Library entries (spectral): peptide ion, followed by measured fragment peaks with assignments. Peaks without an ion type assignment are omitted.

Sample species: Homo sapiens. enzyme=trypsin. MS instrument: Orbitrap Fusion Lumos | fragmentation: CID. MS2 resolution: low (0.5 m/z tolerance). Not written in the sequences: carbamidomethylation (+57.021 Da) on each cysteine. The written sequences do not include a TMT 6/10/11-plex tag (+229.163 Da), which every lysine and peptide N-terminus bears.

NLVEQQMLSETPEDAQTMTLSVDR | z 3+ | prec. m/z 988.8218
471.22 98 b6 2+
476.20 410 y4
536.84 213 b7 2+
556.36 114 b3
589.36 100 y5
593.31 189 b8 2+
690.37 298 y6
731.87 189 y13 2+
751.91 247 b11 2+
782.42 93 y14 2+
821.50 99 y7
922.49 139 y8
941.53 125 b6
1050.47 123 y9
1063.64 134 b17-H2O 2+
1072.57 384 b7 or b17 2+
1129.06 304 b18-H2O 2+
1138.13 82 b18 2+
1179.58 112 b19-H2O 2+
1185.68 326 b8
1188.46 75 b19 2+
1236.22 999 b20-H2O 2+
1245.17 114 b20 2+
1272.67 64 b9
1401.74 318 b10
1462.69 392 y13
1463.64 79 y13 isotope
1502.79 364 b11
1503.75 63 b11 isotope
1563.76 124 y14
ID confidence: confident, 99%

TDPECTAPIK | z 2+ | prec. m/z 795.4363
331.25 62 b1
376.29 132 y1
446.20 999 b2
447.21 327 b2 isotope
586.47 293 y3
657.43 73 y4
672.33 60 b4
758.48 54 y5
918.55 59 y6
1004.48 75 b7
1144.59 398 y8
ID confidence: confident, 99%

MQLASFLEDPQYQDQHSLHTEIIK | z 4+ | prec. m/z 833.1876
376.28 90 y1
489.35 174 y2
602.42 162 y3
673.37 105 b4
689.69 999 y15 3+
728.03 188 y16 3+
731.50 83 y4
742.40 134 b5-H2O
760.46 132 b5
761.40 63 b5 isotope
775.41 99 y11 2+
867.31 64 b20 3+
907.50 185 b6
908.50 70 b6 isotope
910.46 204 y21 3+ or b21 3+
911.93 63 y13-H2O 2+
920.88 96 y13 2+
948.13 207 y22 3+ or b22 3+
985.79 113 b23 3+
1020.55 83 b7
1033.48 257 y15 2+
1091.33 191 y16 2+
1149.60 117 b8
1150.61 85 b8 isotope
1155.83 195 y17 2+
1264.61 387 b9
1265.62 261 b9 isotope
ID confidence: confident, 99%